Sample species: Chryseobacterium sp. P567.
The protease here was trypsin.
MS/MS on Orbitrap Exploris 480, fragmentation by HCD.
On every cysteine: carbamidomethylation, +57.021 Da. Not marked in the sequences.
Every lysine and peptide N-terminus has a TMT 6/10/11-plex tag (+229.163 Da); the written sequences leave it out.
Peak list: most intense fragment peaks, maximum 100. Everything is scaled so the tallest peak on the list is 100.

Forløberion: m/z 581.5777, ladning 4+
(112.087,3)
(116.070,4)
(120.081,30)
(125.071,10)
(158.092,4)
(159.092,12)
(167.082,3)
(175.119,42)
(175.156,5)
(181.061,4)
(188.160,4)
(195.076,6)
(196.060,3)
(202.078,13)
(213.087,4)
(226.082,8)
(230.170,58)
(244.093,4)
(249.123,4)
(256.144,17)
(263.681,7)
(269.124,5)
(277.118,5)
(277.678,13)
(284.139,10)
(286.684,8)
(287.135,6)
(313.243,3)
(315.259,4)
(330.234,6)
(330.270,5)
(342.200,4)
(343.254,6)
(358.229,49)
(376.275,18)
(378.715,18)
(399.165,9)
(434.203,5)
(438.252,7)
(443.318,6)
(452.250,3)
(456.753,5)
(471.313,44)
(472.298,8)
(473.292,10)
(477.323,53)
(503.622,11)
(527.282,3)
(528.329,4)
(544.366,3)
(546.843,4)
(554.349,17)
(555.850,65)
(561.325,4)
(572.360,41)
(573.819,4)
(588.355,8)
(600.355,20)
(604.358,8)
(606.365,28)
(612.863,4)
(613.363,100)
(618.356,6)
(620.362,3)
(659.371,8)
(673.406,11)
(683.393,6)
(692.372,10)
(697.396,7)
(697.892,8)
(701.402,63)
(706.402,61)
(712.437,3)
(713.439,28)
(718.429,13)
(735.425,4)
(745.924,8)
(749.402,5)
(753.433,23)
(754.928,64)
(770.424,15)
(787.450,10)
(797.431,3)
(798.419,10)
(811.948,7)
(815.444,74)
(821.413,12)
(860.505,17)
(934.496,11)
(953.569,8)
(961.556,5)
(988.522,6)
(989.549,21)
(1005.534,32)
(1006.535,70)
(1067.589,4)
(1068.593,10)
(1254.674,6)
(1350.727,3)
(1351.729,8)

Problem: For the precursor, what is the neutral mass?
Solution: M = (m/z − 1.00728) × 4 = 2322.282 Da.

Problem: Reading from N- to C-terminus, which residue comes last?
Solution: Lysine, symbol K.

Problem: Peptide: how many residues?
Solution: 13 amino acid residues.

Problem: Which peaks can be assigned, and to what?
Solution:
y1+ +K 376.275
y2+ +T 477.323
y3+ +E 606.365
y4+ +F 753.433
y5++ +K 555.850
y6++ +D 613.363
y7++ +W 706.402
y8++ +P 754.928
y8+++ 503.622
y9++ +N 811.948
b1+ +Q 358.229
b2+ +L 471.313
b3+ +T 572.360
b4+ +E 701.402
b5+ +N 815.444
y3-H2O+ 588.355
y4-H2O+ 735.425
y5-H2O++ 546.843
y6-H2O++ 604.358
y7-H2O++ 697.396
y7-NH3++ 697.892
y8-H2O++ 745.924
b3-H2O+ 554.349
b4-H2O+ 683.393
b5-H2O+ 797.431
b5-NH3+ 798.419
a1+ 330.234
a2+ 443.318
a3+ 544.366
a4+ 673.406
a5+ 787.450
internal EN-H2O 226.082
internal EN 244.093
internal FE-CO 249.123
internal PW-CO 256.144
internal FE 277.118
internal PW 284.139
internal PWD 399.165
internal DK 473.292
internal DKF 620.362
internal WDK 659.371
internal DKFE 749.402
imm. F 120.081
imm. W 159.092
intact tag 230.170

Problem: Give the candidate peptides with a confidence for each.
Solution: QLTENPWDKFETK
Match confidence: almost certain

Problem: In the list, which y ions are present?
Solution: y1, y2, y3, y4, y5, y6, y7, y8 and y9.

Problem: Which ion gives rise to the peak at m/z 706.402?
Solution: At m/z 706.402 the ion is y7++, which denotes the last 7 residues (WDKFETK), charge 2+.

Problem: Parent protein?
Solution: Small ribosomal subunit protein bS1 (EG352_22115, A0A1Z3VXW2, Chryseobacterium indologenes), residues 466 to 478; number of other genes with the same peptide: 2.

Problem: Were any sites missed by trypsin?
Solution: Missed cleavage count: 1; located after K9.